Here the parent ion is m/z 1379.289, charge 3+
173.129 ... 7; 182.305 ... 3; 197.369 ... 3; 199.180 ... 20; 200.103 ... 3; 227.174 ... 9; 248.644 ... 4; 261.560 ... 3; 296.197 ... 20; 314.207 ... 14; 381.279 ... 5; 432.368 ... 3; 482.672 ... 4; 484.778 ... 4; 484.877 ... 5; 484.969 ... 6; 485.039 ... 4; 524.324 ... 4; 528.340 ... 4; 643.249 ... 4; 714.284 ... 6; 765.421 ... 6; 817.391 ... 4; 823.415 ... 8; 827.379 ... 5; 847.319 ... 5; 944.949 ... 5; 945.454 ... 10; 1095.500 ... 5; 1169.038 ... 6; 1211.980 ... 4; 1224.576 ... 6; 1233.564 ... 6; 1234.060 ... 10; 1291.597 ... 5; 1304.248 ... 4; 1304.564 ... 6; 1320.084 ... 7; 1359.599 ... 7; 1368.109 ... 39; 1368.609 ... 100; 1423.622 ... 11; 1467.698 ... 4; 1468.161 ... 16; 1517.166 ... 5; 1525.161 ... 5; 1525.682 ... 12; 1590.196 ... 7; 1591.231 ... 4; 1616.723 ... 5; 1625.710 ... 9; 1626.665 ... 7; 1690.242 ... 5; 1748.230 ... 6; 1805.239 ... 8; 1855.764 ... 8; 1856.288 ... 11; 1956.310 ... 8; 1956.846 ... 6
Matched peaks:
y7 765.421
y15^2 944.949
y17^2 1095.500
y18^2 1169.038
y19^2 1233.564
y22^2 1368.109
y25^2 1525.161
b2 227.174
b3 314.207
b5 528.340
y22-NH3^2 1359.599
y23-NH3^2 1423.622
b3-H2O 296.197
a2 199.180
y15^2+i 945.454
y19^2+i 1234.060
y22^2+i 1368.609
Best match: LISITDDEAEDAQPGDEFWDEDQDRWFFFQASGKK
Estimated confidence: 90%
Calculated monoisotopic mass: 4134.8395 Da | Matched intensity: 53% | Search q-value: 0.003 | Species: [Clostridium] asparagiforme | Measured neutral mass: 4134.845 Da

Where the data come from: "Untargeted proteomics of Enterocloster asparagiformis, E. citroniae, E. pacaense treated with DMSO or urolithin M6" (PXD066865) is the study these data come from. Enzyme used for proteolysis: trypsin. The instrument in this experiment was Orbitrap Fusion.